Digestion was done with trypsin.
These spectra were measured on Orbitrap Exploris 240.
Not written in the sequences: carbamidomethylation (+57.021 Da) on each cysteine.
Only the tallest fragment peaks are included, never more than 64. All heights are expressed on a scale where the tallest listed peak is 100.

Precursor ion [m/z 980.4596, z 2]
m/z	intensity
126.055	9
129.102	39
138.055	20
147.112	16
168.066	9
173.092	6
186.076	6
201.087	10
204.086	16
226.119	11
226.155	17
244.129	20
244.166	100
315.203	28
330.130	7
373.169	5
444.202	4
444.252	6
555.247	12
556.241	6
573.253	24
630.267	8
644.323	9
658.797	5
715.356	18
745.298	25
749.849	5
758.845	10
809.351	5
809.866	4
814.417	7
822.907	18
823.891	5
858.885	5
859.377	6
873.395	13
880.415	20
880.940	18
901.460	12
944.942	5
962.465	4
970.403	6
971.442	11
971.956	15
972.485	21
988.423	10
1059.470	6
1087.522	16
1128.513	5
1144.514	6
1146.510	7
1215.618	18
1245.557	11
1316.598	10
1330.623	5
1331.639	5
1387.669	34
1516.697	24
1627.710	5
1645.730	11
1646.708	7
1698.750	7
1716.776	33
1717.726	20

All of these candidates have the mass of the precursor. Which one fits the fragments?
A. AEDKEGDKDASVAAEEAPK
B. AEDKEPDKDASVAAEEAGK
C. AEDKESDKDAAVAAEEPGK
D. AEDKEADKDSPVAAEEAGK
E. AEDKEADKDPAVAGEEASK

The answer is A. Matched fragment ions of the b and y series: 33 for A, 10 for B, 11 for C, 10 for D and 10 for E.

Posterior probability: 0.99
Annotated peaks:
129.102,y1-H2O+
147.112,y1+
173.092,a2+
201.087,b2+
226.155,y2-H2O+
244.129,int DK
244.166,y2+
315.203,y3+
330.130,int AEE
373.169,int EDK
444.202,b4+
444.252,y4+
555.247,b5-H2O+
573.253,b5+
630.267,b6+
644.323,y6+
658.797,b13++
715.356,y7+
745.298,b7+
749.849,b15-H2O++
758.845,b15++
814.417,y8+
822.907,y16++
858.885,b17++
873.395,b8+
880.415,y17++
901.460,y9+
944.942,y18++
970.403,b9-H2O+
971.442,precursor-H2O++
971.956,precursor-NH3++
972.485,y10+
988.423,b9+
1059.470,b10+
1087.522,y11+
1146.510,b11+
1215.618,y12+
1245.557,b12+
1316.598,b13+
1330.623,y13+
1387.669,y14+
1516.697,b15+
1627.710,b16-H2O+
1645.730,b16+
1698.750,b17-H2O+
1716.776,b17+